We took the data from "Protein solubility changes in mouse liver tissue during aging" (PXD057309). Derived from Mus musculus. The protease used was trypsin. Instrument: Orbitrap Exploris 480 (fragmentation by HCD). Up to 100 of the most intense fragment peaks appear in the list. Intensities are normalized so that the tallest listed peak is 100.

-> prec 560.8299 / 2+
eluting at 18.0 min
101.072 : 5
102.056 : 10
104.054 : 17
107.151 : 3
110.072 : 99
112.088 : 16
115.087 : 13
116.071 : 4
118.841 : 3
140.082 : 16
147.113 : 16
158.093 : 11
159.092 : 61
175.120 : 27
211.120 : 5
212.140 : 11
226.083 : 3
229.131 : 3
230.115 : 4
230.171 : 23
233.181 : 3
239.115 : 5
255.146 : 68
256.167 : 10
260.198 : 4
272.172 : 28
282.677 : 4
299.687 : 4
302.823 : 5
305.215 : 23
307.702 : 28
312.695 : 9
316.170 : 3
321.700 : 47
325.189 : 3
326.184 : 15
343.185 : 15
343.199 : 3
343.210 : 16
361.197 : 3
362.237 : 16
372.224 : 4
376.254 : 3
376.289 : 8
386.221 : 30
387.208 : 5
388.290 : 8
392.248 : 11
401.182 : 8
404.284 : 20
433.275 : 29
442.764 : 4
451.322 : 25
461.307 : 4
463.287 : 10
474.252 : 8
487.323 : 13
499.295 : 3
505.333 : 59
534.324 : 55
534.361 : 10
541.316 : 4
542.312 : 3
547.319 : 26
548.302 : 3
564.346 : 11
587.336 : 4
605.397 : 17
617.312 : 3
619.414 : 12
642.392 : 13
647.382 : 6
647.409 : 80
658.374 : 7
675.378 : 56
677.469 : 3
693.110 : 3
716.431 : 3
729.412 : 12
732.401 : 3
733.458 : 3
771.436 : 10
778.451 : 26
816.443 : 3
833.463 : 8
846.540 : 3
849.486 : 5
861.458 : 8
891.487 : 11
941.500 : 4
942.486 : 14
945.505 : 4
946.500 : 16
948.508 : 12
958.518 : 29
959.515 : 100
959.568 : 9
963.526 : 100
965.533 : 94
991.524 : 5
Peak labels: y1 175.120 | y2 272.172 | y3 343.210 | y4 474.252 | y5 587.336 | y6 658.374 | y7 729.412 | b1 392.248 | b2 463.287 | b3 534.324 | b4 647.409 | b5 778.451 | b6 849.486 | y1-NH3 158.093 | y2-NH3 255.146 | y3-NH3 326.184 | a4 619.414 | int(AAL) 256.167 | int(ALM) 316.170 | int(AALM) 387.208 | immonium M 104.054 | immonium R-NH3 112.088 | intact tag 305.215
Peptide matches: {"(tmtpro)-SAALMAPR": "99%"}
Elemental formula: C42[13C]7H86N12[15N]2O13S | Bond coverage: 7 of 7 | Source protein: C-type lectin domain family 4 member F (Clec4f, P70194) | Residues the ladder does not order: none